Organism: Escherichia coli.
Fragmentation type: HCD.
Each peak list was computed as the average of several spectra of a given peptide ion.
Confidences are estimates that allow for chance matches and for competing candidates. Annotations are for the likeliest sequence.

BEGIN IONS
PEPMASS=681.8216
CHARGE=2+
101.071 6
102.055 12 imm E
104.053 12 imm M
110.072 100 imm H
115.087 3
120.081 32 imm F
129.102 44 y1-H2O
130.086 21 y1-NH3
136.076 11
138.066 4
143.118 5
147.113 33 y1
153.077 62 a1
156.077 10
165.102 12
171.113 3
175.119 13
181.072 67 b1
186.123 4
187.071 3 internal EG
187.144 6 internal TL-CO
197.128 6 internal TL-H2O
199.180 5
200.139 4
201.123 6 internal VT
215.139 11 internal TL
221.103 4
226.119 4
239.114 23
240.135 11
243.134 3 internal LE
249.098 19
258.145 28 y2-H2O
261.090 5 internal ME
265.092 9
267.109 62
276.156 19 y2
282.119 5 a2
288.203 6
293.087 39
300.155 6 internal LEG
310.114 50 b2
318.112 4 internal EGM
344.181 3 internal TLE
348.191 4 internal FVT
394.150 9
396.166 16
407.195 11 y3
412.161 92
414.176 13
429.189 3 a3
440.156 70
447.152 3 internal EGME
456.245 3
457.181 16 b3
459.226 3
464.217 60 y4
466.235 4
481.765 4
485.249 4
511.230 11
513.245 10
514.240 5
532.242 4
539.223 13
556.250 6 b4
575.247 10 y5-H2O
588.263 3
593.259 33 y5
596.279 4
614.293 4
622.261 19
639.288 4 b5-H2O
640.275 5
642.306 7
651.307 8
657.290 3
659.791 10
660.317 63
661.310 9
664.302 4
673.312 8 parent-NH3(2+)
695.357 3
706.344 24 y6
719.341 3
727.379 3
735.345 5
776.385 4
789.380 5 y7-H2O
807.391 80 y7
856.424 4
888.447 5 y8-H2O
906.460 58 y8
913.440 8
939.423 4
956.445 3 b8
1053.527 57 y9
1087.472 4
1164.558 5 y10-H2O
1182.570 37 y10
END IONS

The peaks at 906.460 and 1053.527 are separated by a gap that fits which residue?
The distance between the peaks is 147.067, which fits the residue mass of phenylalanine (F), 147.068.

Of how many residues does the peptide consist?
11 residues in total.

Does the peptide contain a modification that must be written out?
Yes: carbamylation on the N-terminus.

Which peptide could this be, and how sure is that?
[+43.0058]-HEFVTLEGMEK [0.99]

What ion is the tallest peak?
Identity of m/z 110.072: imm H - the immonium ion of histidine.